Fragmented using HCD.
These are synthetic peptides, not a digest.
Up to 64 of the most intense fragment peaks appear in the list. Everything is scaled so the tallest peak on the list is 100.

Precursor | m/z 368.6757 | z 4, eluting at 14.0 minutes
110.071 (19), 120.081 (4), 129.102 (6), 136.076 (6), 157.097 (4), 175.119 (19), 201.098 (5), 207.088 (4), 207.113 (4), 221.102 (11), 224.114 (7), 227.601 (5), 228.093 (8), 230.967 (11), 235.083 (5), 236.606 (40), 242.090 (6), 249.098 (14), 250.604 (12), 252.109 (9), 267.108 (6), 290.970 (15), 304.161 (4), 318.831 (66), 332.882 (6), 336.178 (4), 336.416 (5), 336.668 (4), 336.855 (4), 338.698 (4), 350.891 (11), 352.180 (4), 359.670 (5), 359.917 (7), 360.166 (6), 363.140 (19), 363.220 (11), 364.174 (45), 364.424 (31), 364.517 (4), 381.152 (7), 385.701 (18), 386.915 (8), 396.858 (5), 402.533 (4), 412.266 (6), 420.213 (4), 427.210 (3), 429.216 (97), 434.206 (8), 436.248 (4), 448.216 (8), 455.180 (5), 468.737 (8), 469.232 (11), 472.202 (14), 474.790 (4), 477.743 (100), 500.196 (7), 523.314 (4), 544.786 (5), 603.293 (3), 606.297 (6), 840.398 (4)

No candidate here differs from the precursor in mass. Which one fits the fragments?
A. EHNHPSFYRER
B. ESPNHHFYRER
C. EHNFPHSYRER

Answer: A
The b and y ion matches total 12 for A, 4 for B and 8 for C.

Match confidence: very high, 99%
Fragment annotation:
y_7++: 477.743
y_6++: 429.216
y_7+++: 318.831
parent-H2O++++: 364.174
parent-H2O++++ M+1: 364.424
b_3-H2O+: 363.140
immonium H: 110.071
y_1+: 175.119
y_5++: 385.701
b_2-H2O+: 249.098
b_4-H2O++: 250.604
y_7-NH3++: 469.232
int HN: 252.109
y_7-H2O++: 468.737
y_10+++: 448.216
int HN-CO: 224.114
b_4-H2O+: 500.196
b_3+: 381.152
b_2+: 267.108
y_4-NH3+: 606.297
immonium Y: 136.076
y_10++++: 336.416
y_6-H2O++: 420.213
y_6-NH3+: 840.398
y_10++++ M+1: 336.668
y_8+++: 364.517
y_9+++: 402.533
immonium F: 120.081
y_2+: 304.161
y_9++: 603.293